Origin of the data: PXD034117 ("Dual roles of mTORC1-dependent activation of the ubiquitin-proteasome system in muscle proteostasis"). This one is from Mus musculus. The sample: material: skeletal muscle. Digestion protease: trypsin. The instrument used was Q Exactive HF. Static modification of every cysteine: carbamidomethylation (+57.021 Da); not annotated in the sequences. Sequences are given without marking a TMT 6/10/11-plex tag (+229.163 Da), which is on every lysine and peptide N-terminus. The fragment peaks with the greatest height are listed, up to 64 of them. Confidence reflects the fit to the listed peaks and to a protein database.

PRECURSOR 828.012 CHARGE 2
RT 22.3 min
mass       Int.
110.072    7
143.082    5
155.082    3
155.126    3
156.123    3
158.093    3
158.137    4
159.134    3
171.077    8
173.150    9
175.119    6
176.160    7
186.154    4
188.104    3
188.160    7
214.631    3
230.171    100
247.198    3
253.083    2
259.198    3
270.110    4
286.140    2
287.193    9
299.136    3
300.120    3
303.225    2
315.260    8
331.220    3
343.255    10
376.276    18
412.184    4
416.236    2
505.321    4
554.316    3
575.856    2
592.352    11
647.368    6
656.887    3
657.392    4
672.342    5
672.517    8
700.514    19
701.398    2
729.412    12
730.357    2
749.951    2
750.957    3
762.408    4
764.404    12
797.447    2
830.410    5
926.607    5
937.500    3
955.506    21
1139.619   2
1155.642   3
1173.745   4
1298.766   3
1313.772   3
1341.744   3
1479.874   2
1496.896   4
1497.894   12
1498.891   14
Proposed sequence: IKPEHSEK, 99%
Modified residues: only the fixed ones
Theoretical neutral mass: 1654.0022 Da
Matched intensity: 53%
Bonds covered: 6 of 7
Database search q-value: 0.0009
Neutral mass: 1654.009 Da
Identified fragments: 376.28 y1, 505.32 y2, 592.35 y3, 729.41 y4, 955.51 y6, 656.89 y7++, 343.26 b1, 700.51 b2, 926.61 b4, 575.86 b6++, 937.50 y6-H2O, 315.26 a1, 672.52 a2, 110.07 immonium H, 230.17 whole tag, 657.39 y7++ isotope